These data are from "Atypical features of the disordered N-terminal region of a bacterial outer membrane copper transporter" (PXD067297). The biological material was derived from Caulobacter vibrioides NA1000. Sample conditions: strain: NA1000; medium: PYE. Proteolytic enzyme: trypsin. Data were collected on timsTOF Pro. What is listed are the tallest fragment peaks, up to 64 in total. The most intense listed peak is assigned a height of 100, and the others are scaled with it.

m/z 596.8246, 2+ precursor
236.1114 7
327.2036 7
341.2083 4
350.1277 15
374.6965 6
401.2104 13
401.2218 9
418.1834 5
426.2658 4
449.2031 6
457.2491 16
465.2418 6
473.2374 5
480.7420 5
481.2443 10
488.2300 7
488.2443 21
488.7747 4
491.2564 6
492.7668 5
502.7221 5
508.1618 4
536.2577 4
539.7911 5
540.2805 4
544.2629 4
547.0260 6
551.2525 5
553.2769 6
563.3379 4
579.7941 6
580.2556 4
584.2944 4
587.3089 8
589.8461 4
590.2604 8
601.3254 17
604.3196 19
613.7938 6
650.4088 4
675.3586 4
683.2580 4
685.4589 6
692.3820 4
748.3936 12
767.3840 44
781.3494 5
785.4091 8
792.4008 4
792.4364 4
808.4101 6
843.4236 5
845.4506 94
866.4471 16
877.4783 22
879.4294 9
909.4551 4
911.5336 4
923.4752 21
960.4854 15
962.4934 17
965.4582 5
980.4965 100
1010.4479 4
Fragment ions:
y(4) 457.25
y(5) +F 604.32
y(6) +Y 767.38
y(7) +V 866.45
y(8) +G 923.48
y(9) +G 980.50
y(10)²⁺ +V 540.28
b(4) 327.20
b(5) +V 426.27
First choice: LVGGVYFGQPR
Est. probability: 0.99
PTMs: none; Formula: C56H85N15O14; Theoretical neutral mass: 1191.6400 Da; Intensity explained: 33%; Bonds covered: 7 of 10; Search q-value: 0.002; From protein: 3-isopropylmalate dehydrogenase (leuB, Q9ABN3); Residues: 131-141; Organism: Caulobacter vibrioides; Residues whose order the peaks leave open: G8-R11